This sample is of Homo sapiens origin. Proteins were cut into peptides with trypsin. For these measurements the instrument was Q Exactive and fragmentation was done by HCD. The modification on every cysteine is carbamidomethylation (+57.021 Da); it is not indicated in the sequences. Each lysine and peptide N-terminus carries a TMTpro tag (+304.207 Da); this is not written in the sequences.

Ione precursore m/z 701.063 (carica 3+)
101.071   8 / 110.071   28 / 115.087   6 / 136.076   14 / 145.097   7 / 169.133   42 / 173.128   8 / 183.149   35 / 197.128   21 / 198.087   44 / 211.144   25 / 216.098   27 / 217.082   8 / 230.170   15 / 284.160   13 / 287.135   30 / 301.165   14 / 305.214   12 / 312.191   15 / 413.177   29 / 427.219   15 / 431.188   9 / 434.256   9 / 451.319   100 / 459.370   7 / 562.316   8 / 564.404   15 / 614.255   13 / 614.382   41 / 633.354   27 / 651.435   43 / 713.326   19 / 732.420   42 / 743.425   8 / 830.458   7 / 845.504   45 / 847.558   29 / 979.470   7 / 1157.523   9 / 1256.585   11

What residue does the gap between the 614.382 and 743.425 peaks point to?
Delta = 129.043; match: glutamate (E) (residue mass 129.043).

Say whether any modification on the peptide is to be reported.
No modification to report.

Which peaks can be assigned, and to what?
[(451.319, "y(1) +K"), (614.382, "y(2) +Y"), (743.425, "y(3) +E"), (830.458, "y(4) +S"), (434.256, "b(1) +E"), (562.316, "b(2) +Q"), (633.354, "b(3) +A"), (732.420, "b(4) +V"), (845.504, "b(5) +I"), (312.191, "PLT internal"), (427.219, "PLTD internal"), (101.071, "imm. Q"), (136.076, "imm. Y"), (305.214, "tag ion")]

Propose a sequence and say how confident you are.
EQAVIPLTDSEYK
Reliability: 99%

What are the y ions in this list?
y1, y2, y3 and y4.

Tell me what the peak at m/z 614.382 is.
You are looking at y(2) at m/z 614.382, which corresponds to the last 2 residues (YK), charge 1+.